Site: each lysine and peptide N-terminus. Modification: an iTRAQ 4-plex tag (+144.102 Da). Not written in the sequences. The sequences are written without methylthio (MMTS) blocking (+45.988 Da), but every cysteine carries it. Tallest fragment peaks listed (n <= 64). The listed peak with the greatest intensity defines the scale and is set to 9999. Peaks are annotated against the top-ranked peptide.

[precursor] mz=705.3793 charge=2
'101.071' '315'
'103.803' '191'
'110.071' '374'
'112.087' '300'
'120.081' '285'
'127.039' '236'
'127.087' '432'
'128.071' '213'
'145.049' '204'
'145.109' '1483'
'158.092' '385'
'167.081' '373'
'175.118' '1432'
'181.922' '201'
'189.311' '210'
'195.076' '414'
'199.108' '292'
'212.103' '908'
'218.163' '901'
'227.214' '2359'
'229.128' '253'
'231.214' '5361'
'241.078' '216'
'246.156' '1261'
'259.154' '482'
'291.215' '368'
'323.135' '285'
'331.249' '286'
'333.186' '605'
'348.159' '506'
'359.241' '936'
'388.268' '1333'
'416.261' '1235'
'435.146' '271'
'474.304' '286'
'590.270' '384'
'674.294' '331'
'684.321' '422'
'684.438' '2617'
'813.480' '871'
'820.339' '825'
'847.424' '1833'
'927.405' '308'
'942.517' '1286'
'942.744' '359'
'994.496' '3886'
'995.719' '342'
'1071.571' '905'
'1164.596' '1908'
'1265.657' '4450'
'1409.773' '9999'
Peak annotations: 175.118 = y1, 333.186 = y3, 847.424 = y8, 994.496 = y9, 246.156 = b1, 416.261 = b3, 1164.596 = b10, 158.092 = y1-NH3, 229.128 = y2-NH3, 218.163 = a1, 388.268 = a3, 101.071 = imm(Q), 112.087 = imm(R-NH3), 120.081 = imm(F), 145.109 = cleaved tag
Ranking: {"TGIFGTVQESAR": 0.99}
Mods: only the fixed ones; Error: +0.6 ppm; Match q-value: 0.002; Order not shown by the fragments: G2-I3, G5-E9

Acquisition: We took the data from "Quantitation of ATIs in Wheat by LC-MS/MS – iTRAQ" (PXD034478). The study covers Triticum aestivum and Triticum turgidum subsp. durum. Sample conditions: material: wholemeal flour (grain); extract: total extractable protein (50% 1-propanol, Tris-HCl, DTT), tryptic peptides; itraq mix: control cultivar (114, 116) and ATI-silenced line (115, 117). Enzyme used for proteolysis: trypsin. MS used: Q Exactive HF.